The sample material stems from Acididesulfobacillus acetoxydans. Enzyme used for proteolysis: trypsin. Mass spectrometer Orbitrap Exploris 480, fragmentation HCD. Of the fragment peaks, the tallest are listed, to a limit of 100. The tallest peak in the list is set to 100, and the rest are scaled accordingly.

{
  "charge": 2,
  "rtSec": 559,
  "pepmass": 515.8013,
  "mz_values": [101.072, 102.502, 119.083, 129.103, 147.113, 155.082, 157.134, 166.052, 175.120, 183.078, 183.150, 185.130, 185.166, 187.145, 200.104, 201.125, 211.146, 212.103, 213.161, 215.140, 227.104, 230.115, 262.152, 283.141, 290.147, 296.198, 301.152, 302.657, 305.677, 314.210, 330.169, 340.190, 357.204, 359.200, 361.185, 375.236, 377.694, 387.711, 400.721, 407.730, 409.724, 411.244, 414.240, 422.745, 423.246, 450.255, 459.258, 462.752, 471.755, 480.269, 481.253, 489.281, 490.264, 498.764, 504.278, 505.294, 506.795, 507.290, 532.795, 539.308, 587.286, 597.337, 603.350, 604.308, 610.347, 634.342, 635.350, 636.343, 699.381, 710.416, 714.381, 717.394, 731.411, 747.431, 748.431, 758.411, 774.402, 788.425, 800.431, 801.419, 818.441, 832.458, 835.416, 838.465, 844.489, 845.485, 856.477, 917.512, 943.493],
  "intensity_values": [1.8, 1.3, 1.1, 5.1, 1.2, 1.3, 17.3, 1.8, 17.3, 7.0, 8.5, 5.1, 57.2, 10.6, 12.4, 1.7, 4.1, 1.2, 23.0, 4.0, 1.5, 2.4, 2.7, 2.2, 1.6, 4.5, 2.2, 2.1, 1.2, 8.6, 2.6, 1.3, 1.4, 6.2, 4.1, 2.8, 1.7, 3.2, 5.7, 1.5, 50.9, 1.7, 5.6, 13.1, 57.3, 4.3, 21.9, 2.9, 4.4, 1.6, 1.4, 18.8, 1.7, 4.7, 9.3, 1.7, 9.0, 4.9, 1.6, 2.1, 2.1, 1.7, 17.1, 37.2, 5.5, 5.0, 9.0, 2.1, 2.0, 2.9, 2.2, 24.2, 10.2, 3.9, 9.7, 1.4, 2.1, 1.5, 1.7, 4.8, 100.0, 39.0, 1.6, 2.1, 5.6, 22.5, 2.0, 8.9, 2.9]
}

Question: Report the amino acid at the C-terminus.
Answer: Arginine, i.e. R.

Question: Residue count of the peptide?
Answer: 9 residues long.

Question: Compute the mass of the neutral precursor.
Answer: Mass (neutral) 1029.588 Da, computed as (m/z − 1.00728) × 2.

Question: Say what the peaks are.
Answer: 818.441 y7; 185.166 a2; 409.724 y7++; 604.308 y5; 717.394 y6; 213.161 b2; 459.258 y8++; 489.281 y4; 175.120 y1; 187.145 TL-CO internal; 506.795 p-H2O++; 917.512 y8; 314.210 b3; 359.200 y6++; 400.721 y7-H2O++; 507.290 p-NH3++; 801.419 y7-NH3; 296.198 b3-H2O; 450.255 y8-H2O++; 361.185 y3; 215.140 TL internal; 330.169 TLD internal; 587.286 y5-NH3; 838.465 b8-H2O; 302.657 y5++; 699.381 y6-H2O; 856.477 b8; 201.125 VT internal; 800.431 y7-H2O; 290.147 y2

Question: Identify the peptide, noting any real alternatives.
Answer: LVTLDKADR (prob. 0.99)
Another precursor seems to contribute: AQTQVELSR, 2+, precursor 516.28. Ions: 200.104 b2; 262.152 y2; 301.152 b3; 375.236 y3; 504.278 y4; 603.350 y5; 731.411 y6; 832.458 y7